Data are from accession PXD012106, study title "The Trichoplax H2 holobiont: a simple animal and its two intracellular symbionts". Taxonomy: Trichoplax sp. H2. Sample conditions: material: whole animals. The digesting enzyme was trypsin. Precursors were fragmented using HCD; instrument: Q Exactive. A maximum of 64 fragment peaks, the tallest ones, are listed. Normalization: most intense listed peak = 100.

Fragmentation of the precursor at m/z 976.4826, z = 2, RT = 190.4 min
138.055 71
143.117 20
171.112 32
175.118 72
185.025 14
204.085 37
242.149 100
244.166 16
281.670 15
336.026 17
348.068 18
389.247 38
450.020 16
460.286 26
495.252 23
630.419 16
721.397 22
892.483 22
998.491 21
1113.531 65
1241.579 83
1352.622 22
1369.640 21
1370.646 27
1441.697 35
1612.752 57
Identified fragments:
  175.118 y1 +R
  389.247 y3 +TI
  460.286 y4 +A
  721.397 y6 +NF
  998.491 y8 +NY
  1113.531 y9 +D
  1241.579 y10 +Q
  1369.640 y11 +Q
  171.112 b2 +LG
  242.149 b3 +A
  1352.622 y11-NH3
  495.252 b6-NH3
  143.117 a2
  1370.646 y11 iso1
Candidates, best first:
1. LGAVGNAQQDNYNFATIR - 99%
Modified residues: none; Molecular formula: C84H130N26O28; Intensity explained: 63%; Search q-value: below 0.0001; Precursor neutral mass: 1950.951 Da; Stretches of unproven order: L1-G2, V4-A7, N11-Y12, N13-F14, T16-I17